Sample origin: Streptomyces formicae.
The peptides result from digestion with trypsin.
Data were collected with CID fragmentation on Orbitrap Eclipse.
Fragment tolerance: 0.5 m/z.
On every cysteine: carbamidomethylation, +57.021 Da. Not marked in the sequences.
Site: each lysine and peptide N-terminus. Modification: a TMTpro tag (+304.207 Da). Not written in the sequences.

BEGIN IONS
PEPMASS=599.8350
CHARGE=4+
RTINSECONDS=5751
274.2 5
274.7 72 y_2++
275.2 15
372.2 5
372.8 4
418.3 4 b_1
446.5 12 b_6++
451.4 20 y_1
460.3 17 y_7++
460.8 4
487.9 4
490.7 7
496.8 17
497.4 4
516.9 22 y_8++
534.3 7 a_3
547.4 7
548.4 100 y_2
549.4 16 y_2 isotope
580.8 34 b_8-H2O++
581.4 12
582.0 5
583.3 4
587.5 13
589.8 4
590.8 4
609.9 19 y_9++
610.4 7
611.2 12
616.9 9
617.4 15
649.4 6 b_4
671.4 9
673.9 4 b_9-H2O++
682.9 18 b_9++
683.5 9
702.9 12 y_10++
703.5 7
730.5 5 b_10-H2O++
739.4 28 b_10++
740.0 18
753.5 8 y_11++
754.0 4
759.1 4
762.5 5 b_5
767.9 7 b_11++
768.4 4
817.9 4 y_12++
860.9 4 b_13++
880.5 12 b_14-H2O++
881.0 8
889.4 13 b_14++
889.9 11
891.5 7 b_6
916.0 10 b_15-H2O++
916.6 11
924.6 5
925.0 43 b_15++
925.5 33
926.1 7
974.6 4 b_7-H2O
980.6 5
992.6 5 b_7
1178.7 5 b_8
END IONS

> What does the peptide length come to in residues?
The peptide is 17 residues long.

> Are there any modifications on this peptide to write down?
The answer is no.

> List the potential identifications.
ISGSLETWWIGGEGAPK (0.99)

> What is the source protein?
Uncharacterized protein (KY5_0722c, A0A291Q1W8), residues 326 to 342.